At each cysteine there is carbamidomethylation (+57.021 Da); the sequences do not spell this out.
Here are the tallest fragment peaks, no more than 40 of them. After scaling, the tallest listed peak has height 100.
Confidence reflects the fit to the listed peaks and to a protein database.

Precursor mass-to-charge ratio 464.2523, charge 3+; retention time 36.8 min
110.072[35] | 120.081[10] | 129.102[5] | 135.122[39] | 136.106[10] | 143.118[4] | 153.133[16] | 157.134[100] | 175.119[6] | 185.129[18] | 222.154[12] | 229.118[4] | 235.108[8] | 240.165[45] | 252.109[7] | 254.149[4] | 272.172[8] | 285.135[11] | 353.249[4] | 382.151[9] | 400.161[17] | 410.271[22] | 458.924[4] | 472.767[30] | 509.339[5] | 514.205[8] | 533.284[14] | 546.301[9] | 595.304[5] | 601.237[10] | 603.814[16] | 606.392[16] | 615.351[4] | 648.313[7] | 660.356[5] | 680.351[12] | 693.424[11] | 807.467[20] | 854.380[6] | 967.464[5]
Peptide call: ALDFHNSPVGISK[Label:13C(6)]
Confidence: 99%
Modified residues: a heavy SILAC label on K13; Elemental formula: C56[13C]6H97N17O19; Explained intensity: 82%; Bonds covered: 12 of 12; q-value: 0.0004; Measured neutral mass: 1389.735 Da
Matched peaks:
110.072[35] (H immonium) | 120.081[10] (F immonium) | 129.102[5] (?) | 135.122[39] (y_1-H2O) | 136.106[10] (y_1-NH3) | 143.118[4] (?) | 153.133[16] (y_1) | 157.134[100] (a_2) | 175.119[6] (?) | 185.129[18] (b_2) | 222.154[12] (y_2-H2O) | 229.118[4] (int. LD) | 235.108[8] (?) | 240.165[45] (y_2) | 252.109[7] (int. HN) | 254.149[4] (int. PVG) | 272.172[8] (?) | 285.135[11] (int. FH) | 353.249[4] (y_3) | 382.151[9] (?) | 400.161[17] (int. DFH) | 410.271[22] (y_4) | 458.924[4] (?) | 472.767[30] (y_9++) | 509.339[5] (y_5) | 514.205[8] (int. DFHN) | 533.284[14] (?) | 546.301[9] (y_10++) | 595.304[5] (y_11-NH3++) | 601.237[10] (?) | 603.814[16] (y_11++) | 606.392[16] (y_6) | 615.351[4] (?) | 648.313[7] (?) | 660.356[5] (y_12++) | 680.351[12] (?) | 693.424[11] (y_7) | 807.467[20] (y_8) | 854.380[6] (?) | 967.464[5] (?)

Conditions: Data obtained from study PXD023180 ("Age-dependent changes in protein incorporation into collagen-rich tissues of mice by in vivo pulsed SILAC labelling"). This one is from Mus musculus. The sample: treatment: pulsed SILAC heavy lysine diet. Digestion was done with trypsin. The fragmentation method was HCD.